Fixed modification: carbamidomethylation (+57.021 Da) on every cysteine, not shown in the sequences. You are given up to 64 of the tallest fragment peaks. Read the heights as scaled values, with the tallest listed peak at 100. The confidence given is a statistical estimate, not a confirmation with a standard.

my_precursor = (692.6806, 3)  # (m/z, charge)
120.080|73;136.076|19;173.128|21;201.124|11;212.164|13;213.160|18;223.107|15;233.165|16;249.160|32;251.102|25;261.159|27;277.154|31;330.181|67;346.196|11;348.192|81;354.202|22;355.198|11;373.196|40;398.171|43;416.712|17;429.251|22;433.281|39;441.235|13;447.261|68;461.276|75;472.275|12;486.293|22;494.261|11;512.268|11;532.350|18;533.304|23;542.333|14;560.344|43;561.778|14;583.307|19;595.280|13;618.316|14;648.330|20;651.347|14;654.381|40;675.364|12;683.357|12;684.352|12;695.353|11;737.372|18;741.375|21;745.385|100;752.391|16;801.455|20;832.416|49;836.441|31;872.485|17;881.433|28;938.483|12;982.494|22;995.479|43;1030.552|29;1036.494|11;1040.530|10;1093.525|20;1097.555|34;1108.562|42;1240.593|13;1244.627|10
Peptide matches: {"IGAVHCVVFGGFSPDSLASR": 0.90}
Mods: only the fixed ones; Elemental formula: C92H142N26O27S; Theoretical neutral mass: 2075.0258 Da; Mass error: -2.8 ppm; Backbone bonds with an ion: 9 of 19; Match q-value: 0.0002; Precursor neutral mass: 2075.020 Da
Marked peaks: y7 (745.385), imm(F) (120.080), y8 (832.416), y7++ (373.196), b11 (1097.555), b8 (836.441), y5 (533.304), y4-NH3 (429.251), y6 (648.330), y11 (1093.525), b7 (737.372), y8++ (416.712), y12 (1240.593), y10 (1036.494), b10 (1040.530), b12 (1244.627)
Likely co-fragmented peptide: LYLNETFSELR/2 at m/z 692.86, with b2 (277.154), y5 (651.347), y6 (752.391), y7 (881.433), y8 (995.479), y9 (1108.562)

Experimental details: Cleavage enzyme: trypsin. Instrument = LTQ Orbitrap; fragmentation = HCD.